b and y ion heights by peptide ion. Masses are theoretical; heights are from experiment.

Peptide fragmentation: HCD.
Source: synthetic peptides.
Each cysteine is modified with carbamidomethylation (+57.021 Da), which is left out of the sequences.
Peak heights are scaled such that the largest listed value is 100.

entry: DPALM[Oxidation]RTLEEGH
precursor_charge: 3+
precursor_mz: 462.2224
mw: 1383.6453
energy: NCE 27
MZ: [156.077,213.087,284.124,342.141,350.676,397.208,401.200,421.212,457.742,471.183,494.729,522.263,551.271,584.267,586.784,586.790,635.316,685.315]
intensity: [47,19,26,6,1,5,4,15,2,11,42,3,65,4,100,100,9,2]
label: ["y1","b2","b3","y3","b6²⁺","b4","b7²⁺","y7²⁺","b8²⁺","y4","y8²⁺","b9²⁺","y9²⁺","y5","b10²⁺","y10²⁺","y11²⁺","y6"]

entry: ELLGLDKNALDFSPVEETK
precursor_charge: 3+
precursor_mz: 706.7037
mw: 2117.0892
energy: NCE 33
MZ: [147.113,243.134,248.160,351.687,356.218,377.203,506.246,526.324,605.314,641.350,702.367,739.380,769.445,789.399,796.894,853.436,881.947,883.488,936.467,938.489,954.525,1051.494,1067.609,1164.578,1182.636,1235.615,1349.658]
intensity: [11,51,23,32,3,12,24,2,13,5,100,6,2,47,6,3,22,9,41,27,17,46,3,21,8,9,7]
label: ["y1","b2","y2","y6²⁺","b3","y3","y4","b5","y5","b6","y6","y13²⁺","b7","y7","y14²⁺","y15²⁺","y16²⁺","b8","y8","y17²⁺","b9","y9","b10","y10","b11","y11","y12"]

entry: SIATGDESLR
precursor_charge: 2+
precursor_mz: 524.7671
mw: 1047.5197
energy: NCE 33
MZ: [175.119,201.123,272.160,288.203,373.208,375.235,389.190,424.709,481.251,504.278,619.305,676.326,777.374,848.411]
intensity: [13,66,15,1,4,8,7,1,1,18,7,37,38,100]
label: ["y1","b2","b3","y2","b4","y3","y7²⁺","y8²⁺","y9²⁺","y4","y5","y6","y7","y8"]